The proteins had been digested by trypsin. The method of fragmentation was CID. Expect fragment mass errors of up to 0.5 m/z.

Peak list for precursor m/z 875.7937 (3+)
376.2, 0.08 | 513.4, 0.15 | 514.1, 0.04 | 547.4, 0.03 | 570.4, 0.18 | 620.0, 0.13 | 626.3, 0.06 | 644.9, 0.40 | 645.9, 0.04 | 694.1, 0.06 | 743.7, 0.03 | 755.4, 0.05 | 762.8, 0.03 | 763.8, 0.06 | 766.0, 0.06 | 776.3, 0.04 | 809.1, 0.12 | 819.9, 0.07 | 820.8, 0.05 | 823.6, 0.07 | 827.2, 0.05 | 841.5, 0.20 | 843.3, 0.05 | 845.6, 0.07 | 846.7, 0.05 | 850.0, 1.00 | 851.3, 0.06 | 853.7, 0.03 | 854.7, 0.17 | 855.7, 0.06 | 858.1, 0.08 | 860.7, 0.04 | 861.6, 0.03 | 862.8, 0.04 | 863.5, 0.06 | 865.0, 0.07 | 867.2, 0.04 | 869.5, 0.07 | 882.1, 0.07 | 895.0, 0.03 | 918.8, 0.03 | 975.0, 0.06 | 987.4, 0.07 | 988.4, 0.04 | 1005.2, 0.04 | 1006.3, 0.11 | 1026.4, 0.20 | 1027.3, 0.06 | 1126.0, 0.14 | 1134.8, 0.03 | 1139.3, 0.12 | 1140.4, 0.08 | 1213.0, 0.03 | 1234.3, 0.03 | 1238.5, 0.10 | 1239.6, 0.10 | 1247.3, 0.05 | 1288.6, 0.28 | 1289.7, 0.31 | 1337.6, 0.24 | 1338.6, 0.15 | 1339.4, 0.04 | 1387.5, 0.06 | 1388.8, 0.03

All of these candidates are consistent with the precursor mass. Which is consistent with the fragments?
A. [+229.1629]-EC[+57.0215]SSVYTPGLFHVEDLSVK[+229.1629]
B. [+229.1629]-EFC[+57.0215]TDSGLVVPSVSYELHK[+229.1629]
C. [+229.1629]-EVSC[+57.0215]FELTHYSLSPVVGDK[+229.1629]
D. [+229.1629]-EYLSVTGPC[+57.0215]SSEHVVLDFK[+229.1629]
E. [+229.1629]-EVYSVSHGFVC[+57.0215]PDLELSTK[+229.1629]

B. The b and y ion matches total 4 for A, 17 for B, 4 for C, 4 for D and 5 for E.

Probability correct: 99%
Peak annotations: 644.9 is y9²⁺, 1288.6 is y9, 1337.6 is b10, 1026.4 is b7, 570.4 is b8²⁺, 854.7 is b14²⁺, 513.4 is y2, 1338.6 is b10 isotope, 1126.0 is b18²⁺, 620.0 is b9²⁺, 1139.3 is b8, 1238.5 is b9, 1239.6 is b9 isotope, 376.2 is y1, 1140.4 is b8 isotope, 1027.3 is b7 isotope, 755.4 is y4